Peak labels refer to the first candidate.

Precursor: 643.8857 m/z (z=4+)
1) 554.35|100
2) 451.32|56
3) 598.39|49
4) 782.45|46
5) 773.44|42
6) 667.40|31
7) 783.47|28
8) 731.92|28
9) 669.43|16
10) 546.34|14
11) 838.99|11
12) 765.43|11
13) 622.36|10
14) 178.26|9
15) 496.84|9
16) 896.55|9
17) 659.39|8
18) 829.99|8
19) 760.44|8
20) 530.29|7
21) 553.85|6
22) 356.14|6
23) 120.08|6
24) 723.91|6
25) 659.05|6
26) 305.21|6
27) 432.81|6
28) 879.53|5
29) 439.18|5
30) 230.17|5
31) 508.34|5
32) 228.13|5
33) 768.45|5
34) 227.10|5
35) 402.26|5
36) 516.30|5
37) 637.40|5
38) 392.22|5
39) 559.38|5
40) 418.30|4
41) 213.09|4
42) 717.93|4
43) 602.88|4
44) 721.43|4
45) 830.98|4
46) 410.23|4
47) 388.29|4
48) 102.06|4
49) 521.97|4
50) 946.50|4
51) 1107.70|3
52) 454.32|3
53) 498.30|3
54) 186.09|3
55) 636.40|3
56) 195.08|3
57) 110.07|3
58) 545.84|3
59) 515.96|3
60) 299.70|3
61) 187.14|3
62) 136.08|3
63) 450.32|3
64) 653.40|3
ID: none found

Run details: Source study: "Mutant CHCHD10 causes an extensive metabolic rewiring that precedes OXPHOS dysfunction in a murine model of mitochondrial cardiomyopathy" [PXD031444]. Sample source (organism): Mus musculus. Conditions of this sample: material: heart. The digest was prepared with trypsin. Fragmentation was carried out by HCD, with Orbitrap Fusion Lumos as the instrument.